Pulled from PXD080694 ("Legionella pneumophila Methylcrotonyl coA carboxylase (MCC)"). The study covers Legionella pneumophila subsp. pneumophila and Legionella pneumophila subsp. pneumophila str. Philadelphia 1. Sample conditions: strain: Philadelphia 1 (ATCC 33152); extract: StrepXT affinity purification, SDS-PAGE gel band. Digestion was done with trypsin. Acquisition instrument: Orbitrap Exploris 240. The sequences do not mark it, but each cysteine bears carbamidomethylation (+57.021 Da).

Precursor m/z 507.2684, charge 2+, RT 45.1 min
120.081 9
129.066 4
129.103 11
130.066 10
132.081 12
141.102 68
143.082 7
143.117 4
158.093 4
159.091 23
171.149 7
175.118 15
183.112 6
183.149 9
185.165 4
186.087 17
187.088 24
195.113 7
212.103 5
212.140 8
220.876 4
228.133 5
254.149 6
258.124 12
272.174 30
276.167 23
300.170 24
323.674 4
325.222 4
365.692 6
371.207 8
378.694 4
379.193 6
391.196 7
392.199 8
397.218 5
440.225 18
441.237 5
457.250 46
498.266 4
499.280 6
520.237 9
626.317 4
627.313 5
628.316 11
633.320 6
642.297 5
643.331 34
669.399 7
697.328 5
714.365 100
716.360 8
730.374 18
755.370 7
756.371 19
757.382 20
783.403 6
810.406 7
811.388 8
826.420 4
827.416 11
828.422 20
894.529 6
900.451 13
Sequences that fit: {"LWAWPNAR": "50%", "IWAWPNAR": "50%"}
Peak assignments, taking the likeliest candidate: [(158.093, "y1-NH3"), (159.091, "imm W"), (175.118, "y1"), (272.174, "a2"), (300.170, "b2"), (371.207, "b3"), (440.225, "y4-NH3"), (457.250, "y4"), (498.266, "prec-H2O^2"), (643.331, "y5"), (714.365, "y6"), (900.451, "y7")]